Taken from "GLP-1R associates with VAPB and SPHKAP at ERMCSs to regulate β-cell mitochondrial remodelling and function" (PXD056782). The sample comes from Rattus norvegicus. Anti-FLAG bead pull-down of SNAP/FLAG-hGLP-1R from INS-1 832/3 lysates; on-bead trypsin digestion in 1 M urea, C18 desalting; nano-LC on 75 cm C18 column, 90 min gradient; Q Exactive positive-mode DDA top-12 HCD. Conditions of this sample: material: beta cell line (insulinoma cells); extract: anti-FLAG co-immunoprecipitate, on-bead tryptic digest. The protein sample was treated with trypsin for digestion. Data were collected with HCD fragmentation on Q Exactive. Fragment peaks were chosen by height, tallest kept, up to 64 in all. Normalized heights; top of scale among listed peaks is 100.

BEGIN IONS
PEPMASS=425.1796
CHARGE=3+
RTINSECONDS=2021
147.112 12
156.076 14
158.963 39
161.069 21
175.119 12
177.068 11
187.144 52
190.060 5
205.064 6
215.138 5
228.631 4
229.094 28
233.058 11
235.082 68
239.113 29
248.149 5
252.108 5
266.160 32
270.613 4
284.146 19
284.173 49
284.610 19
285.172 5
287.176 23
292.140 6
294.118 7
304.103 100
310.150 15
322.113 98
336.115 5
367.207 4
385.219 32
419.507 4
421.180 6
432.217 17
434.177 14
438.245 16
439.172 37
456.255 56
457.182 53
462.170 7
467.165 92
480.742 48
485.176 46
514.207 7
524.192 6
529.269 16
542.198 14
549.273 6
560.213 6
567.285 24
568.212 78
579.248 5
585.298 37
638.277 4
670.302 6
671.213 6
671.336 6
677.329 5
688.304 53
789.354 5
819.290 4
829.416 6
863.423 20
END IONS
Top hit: HN[Ammonia-loss]SYTCEATHK, probability 70%
Measured neutral mass: 1272.517 Da
Peak identities:
147.112	y1+
177.068	internal-TC-CO
205.064	internal-TC
228.631	y4++
233.058	internal-CE
235.082	b2+
239.113	internal-TH
266.160	y2-H2O+
284.146	y5-H2O++
284.173	y2+
284.610	b5-H2O++
292.140	internal-ATH-H2O
294.118	a3+
304.103	b3-H2O+
310.150	internal-ATH
322.113	b3+
336.115	b6-H2O++
367.207	y3-H2O+
385.219	y3+
419.507	prec-NH3+++
438.245	y4-H2O+
456.255	y4+
457.182	a4+
467.165	b4-H2O+
485.176	b4+
567.285	y5-H2O+
568.212	b5-H2O+
585.298	y5+
670.302	y6-H2O+
688.304	y6+
789.354	y7+